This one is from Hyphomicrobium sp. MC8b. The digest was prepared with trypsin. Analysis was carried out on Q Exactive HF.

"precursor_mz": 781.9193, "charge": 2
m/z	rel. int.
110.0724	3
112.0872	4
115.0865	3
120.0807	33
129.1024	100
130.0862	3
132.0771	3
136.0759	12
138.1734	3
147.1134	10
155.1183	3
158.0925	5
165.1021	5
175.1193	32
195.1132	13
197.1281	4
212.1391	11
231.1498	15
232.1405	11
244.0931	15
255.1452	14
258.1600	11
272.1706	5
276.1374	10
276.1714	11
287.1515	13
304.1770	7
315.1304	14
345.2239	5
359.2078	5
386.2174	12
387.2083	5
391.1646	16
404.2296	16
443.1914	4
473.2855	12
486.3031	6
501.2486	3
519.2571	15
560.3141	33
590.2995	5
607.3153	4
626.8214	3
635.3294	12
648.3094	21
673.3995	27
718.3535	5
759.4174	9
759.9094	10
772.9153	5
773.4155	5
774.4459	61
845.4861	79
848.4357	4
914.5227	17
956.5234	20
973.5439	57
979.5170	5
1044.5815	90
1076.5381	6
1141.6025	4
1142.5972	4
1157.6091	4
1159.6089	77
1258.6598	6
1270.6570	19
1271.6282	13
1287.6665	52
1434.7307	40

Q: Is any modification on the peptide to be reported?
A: Nope.

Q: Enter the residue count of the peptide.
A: 15 residues long.

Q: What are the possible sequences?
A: KFQDAQATLSGALGR
Estimated probability: 0.99
Other contenders: none found

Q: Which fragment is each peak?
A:
175.1193  y1
232.1405  y2
345.2239  y3
473.2855  y5
560.3141  y6
673.3995  y7
774.4459  y8
845.4861  y9
973.5439  y10
1044.5815  y11
1159.6089  y12
1287.6665  y13
1434.7307  y14
276.1714  b2
404.2296  b3
519.2571  b4
590.2995  b5
718.3535  b6
158.0925  y1-NH3
956.5234  y10-NH3
1141.6025  y12-H2O
635.3294  y13-H2O^2
258.1600  b2-H2O
386.2174  b3-H2O
501.2486  b4-H2O
772.9153  precursor-H2O^2
244.0931  QD internal
276.1374  FQ internal
315.1304  QDA internal
391.1646  FQD internal
443.1914  QDAQ internal
112.0872  imm(R-NH3)
120.0807  imm(F)
773.4155  precursor-H2O^2 iso1
1142.5972  y12-H2O iso1

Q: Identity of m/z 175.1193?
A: The peak at m/z 175.1193 is assigned to y1, which represents the last residue (R), charge 1+.

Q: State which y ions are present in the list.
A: y1, y2, y3, y5, y6, y7, y8, y9, y10, y11, y12, y13 and y14.

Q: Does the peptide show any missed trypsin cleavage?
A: missed=1; after K1.

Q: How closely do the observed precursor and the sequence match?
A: The deviation from the calculated m/z of 781.9179 is +1.8 ppm.